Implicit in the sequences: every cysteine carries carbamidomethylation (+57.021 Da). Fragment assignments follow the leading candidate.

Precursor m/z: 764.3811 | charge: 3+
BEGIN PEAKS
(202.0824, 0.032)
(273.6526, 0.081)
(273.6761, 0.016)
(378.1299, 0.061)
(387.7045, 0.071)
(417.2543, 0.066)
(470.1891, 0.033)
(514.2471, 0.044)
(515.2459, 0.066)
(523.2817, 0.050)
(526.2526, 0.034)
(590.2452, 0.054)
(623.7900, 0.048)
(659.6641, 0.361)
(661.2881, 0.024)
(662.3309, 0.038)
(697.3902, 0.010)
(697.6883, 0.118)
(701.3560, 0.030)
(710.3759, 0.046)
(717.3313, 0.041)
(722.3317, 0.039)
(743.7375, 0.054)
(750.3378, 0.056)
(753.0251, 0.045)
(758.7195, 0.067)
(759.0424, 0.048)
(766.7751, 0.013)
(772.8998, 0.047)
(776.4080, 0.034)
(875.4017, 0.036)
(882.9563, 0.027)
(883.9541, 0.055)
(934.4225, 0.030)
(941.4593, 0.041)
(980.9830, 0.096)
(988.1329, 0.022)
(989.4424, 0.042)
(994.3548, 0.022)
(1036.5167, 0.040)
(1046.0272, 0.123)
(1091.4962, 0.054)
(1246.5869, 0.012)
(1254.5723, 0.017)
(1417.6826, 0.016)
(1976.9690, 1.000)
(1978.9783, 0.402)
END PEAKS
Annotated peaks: y4 417.2543 | y5 2+ +E 273.6526 | y7 2+ +ID 387.7045 | y10 2+ +IGT 523.2817 | y16 2+ 882.9563 | y18 +PD 1976.9690 | y18 3+ 659.6641 | b2 +SN 202.0824 | b11 1246.5869 | b11 2+ 623.7900 | y19-H2O 2+ 1036.5167 | precursor-NH3 3+ 758.7195
Peptide call: SNLPDEAFRDTIGTIDEGGKR (90%)
Chemical formula: C96H155N29O36
Calculated mass: 2290.1190 Da
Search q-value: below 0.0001
Neutral mass: 2290.121 Da

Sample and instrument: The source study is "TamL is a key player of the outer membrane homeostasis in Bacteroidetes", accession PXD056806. Biological source: Flavobacterium johnsoniae. The sample: medium: CYE medium. The digesting enzyme was trypsin. Measurements were performed with timsTOF Pro as the instrument.